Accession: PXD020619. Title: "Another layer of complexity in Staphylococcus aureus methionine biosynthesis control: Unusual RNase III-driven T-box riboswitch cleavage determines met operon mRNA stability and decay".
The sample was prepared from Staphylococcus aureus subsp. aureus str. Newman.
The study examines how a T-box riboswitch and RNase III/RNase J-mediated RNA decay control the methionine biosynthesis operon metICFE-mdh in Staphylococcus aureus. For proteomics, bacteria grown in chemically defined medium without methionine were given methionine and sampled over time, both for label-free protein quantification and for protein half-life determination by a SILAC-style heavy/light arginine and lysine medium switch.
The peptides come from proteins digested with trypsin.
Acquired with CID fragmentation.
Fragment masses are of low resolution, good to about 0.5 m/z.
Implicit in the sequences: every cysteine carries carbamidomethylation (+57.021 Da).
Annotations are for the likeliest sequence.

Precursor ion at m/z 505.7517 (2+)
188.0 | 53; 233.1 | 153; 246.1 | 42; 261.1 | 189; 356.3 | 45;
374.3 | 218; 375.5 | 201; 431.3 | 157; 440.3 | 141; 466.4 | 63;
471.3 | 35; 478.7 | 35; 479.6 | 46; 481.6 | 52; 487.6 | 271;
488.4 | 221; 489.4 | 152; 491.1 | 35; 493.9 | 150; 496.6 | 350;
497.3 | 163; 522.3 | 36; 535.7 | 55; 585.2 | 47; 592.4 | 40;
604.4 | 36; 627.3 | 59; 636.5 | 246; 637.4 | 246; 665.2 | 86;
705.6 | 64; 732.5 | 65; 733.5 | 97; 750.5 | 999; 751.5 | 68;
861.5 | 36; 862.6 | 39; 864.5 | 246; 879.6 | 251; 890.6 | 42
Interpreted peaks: 246.1 is y2 +VK, 374.3 is y3 +K, 489.4 is y4 +D, 636.5 is y5 +F, 750.5 is y6 +N, 879.6 is y7 +E, 440.3 is y7²⁺, 261.1 is b2 +ME, 522.3 is b4 +NF, 637.4 is b5 +D, 864.5 is b7 +KV, 356.3 is y3-H2O, 732.5 is y6-H2O, 733.5 is y6-NH3, 861.5 is y7-H2O, 862.6 is y7-NH3, 431.3 is y7-H2O²⁺, 233.1 is a2, 496.6 is precursor-H2O²⁺, 751.5 is y6 isotope
Candidates:
* MENFDKVK - very high
PTMs: none
Elemental formula: C44H71N11O14S
Monoisotopic mass: 1009.4903 Da
Bonds covered: 7 of 7
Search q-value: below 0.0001
Source protein: Acyl carrier protein (acpP, A6QGD2)
Protein positions: 1-8
Taxon: Staphylococcus aureus